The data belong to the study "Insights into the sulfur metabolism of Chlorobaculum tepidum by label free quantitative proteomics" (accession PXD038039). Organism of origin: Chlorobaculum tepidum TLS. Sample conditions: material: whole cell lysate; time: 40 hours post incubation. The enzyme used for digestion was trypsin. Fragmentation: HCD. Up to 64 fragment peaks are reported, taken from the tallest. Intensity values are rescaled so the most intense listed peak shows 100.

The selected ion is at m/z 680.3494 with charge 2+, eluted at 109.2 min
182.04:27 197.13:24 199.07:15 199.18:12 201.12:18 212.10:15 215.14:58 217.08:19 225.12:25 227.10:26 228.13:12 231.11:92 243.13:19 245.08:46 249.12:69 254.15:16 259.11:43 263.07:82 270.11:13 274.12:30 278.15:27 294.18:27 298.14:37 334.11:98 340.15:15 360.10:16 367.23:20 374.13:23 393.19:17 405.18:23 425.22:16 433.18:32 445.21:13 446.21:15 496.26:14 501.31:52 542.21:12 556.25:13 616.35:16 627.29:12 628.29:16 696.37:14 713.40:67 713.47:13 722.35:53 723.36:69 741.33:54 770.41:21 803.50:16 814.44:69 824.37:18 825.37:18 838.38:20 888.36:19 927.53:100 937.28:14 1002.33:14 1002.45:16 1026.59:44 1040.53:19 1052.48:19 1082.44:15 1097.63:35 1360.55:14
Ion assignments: y5+ 501.31 | y6+ 616.35 | y7+ 713.40 | y8+ 814.44 | y9+ 927.53 | y10+ 1026.59 | y11+ 1097.63 | b2+ 263.07 | b3+ 334.11 | b4+ 433.18 | y7-NH3+ 696.37 | b2-CH4SO+ 199.07 | b3-CH4SO+ 270.11 | a4+ 405.18
First choice: DM[+15.9949]AVLTPDGLVGR, probability 99%
Mods: oxidation on M2 | Chemical formula: C57H98N16O20S | Theoretical neutral mass: 1358.6864 Da | Error: -1.6 ppm | Bonds covered: 7 of 12 | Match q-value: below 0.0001 | Species: Chlorobaculum tepidum | Order not fixed by the main ion series: D1-M2, G9-R13